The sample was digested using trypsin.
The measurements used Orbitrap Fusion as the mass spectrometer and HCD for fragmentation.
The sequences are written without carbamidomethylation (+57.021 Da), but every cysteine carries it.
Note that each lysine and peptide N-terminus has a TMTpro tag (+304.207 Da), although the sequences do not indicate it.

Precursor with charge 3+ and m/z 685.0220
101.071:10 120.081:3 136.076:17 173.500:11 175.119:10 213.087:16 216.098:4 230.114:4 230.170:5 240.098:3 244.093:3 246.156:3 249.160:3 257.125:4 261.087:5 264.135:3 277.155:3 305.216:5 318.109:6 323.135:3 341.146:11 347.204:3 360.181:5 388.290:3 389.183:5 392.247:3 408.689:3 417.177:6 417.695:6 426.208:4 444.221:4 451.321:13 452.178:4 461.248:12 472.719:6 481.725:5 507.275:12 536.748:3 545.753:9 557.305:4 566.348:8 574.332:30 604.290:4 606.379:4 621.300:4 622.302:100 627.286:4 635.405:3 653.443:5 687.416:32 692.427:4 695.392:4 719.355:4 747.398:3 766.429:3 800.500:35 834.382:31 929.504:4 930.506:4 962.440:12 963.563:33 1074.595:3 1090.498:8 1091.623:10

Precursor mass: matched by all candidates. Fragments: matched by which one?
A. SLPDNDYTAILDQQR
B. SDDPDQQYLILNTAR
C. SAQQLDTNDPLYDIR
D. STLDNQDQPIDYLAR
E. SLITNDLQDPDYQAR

The peptide is SDDPDQQYLILNTAR (B). Per candidate, the matched b and y ions number 2 for A, 16 for B, 2 for C, 4 for D and 3 for E.

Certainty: secure, 99%
Fragment assignments:
m/z 101.071: immonium Q
m/z 136.076: immonium Y
m/z 175.119: y(1)
m/z 213.087: DP internal
m/z 216.098: NT internal
m/z 244.093: DQ internal
m/z 246.156: y(2)
m/z 249.160: YL-CO internal
m/z 257.125: QQ internal
m/z 277.155: YL internal
m/z 305.216: tag ion
m/z 341.146: PDQ internal
m/z 347.204: y(3)
m/z 392.247: b(1)
m/z 444.221: y(4)-NH3
m/z 461.248: y(4)
m/z 507.275: b(2)
m/z 557.305: y(5)-NH3
m/z 574.332: y(5)
m/z 604.290: b(3)-H2O
m/z 622.302: b(3)
m/z 687.416: y(6)
m/z 719.355: b(4)
m/z 800.500: y(7)
m/z 834.382: b(5)
m/z 962.440: b(6)
m/z 963.563: y(8)
m/z 1074.595: y(9)-NH3
m/z 1090.498: b(7)
m/z 1091.623: y(9)